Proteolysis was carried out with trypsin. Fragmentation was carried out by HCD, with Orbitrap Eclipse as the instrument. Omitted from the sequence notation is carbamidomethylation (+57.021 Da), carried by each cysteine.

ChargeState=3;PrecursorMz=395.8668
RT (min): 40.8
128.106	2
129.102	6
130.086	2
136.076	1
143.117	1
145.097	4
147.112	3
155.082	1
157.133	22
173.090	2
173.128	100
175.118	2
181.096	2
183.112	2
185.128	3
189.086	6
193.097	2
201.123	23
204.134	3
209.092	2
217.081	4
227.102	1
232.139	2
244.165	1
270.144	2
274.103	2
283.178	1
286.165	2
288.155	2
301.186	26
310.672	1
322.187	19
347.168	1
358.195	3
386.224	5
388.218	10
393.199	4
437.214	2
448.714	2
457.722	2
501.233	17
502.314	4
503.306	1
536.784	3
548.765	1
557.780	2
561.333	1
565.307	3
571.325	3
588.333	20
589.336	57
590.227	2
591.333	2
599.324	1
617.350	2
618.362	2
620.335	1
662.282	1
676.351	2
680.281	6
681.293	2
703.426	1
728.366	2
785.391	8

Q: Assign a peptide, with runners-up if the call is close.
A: AISEGYKDFR 0.99

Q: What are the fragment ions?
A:
m/z 136.08: immonium Y
m/z 157.13: a2
m/z 175.12: y1
m/z 185.13: b2
m/z 244.17: a3
m/z 274.10: int. SEG
m/z 322.19: y2
m/z 393.20: y6^2+
m/z 437.21: y3
m/z 448.71: y7-18^2+
m/z 457.72: y7^2+
m/z 501.23: y8^2+
m/z 548.77: y9-18^2+
m/z 557.78: y9^2+
m/z 565.31: y4
m/z 728.37: y5
m/z 785.39: y6

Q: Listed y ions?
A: y1, y2, y3, y4, y5, y6, y7, y8 and y9.

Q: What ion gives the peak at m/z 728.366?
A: Assignment for m/z 728.366: y5, i.e. the last 5 residues (YKDFR), charge 1+.